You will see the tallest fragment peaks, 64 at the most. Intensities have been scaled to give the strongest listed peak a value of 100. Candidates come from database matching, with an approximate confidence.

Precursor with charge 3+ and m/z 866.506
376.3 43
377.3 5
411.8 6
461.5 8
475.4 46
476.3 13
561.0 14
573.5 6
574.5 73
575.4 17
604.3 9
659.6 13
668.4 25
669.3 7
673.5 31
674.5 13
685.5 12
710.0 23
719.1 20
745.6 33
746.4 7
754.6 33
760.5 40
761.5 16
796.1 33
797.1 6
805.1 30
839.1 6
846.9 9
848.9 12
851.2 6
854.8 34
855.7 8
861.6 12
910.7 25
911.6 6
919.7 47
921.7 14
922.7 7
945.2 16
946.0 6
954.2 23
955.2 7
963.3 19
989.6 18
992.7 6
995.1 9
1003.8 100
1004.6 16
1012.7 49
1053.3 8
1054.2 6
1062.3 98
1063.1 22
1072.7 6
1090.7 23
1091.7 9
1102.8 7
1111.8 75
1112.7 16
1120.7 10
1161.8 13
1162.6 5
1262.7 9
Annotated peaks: 376.3 y1 +K[+229.1629], 475.4 y2 +V, 574.5 y3 +V, 673.5 y4 +V, 760.5 y5 +S, 861.6 y6 +T, 989.6 y7 +Q, 1090.7 y8 +T, 1161.8 y9 +A, 1262.7 y10 +T, 839.1 y14++, 685.5 b4, 411.8 b5++ +H, 921.7 b6 +V, 461.5 b6++, 992.7 b7 +A, 1120.7 b8 +Q, 561.0 b8++, 604.3 b9++ +S, 754.6 b12++ +QTA, 805.1 b13++ +T, 919.7 b15++ +QT, 963.3 b16++ +S, 1012.7 b17++ +V, 1062.3 b18++ +V, 1111.8 b19++ +V, 1072.7 y8-H2O, 659.6 b10-H2O++, 710.0 b11-H2O++, 745.6 b12-H2O++, 796.1 b13-H2O++, 910.7 b15-H2O++, 954.2 b16-H2O++, 1003.8 b17-H2O++, 1053.3 b18-H2O++, 668.4 b10++ or b4-NH3, 719.1 b11++ or y18+++, 377.3 y1 13C, 476.3 y2 13C, 575.4 y3 13C, 674.5 y4 13C, 761.5 y5 13C, 922.7 b6 13C, 1091.7 y8 13C, 1162.6 y9 13C
Shortlist:
* [+229.1629]-TLLQHVAQSQTATQTSVVVK[+229.1629] [secure, 99%]
Modifications: a TMT 6/10/11-plex tag on the N-terminus and a TMT 6/10/11-plex tag on K20; Share of listed intensity explained: 85%; Backbone bonds with an ion: 16 of 19; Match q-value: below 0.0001; Organism: Homo sapiens; Order not fixed by the main ion series: T1-Q4

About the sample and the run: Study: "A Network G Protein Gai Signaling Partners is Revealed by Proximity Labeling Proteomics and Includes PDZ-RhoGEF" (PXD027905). The specimen is from Homo sapiens. The proteins were cleaved with trypsin. The instrument was Orbitrap Fusion, and the fragmentation method was CID. Low-resolution MS/MS; allow 0.5 m/z on fragment masses.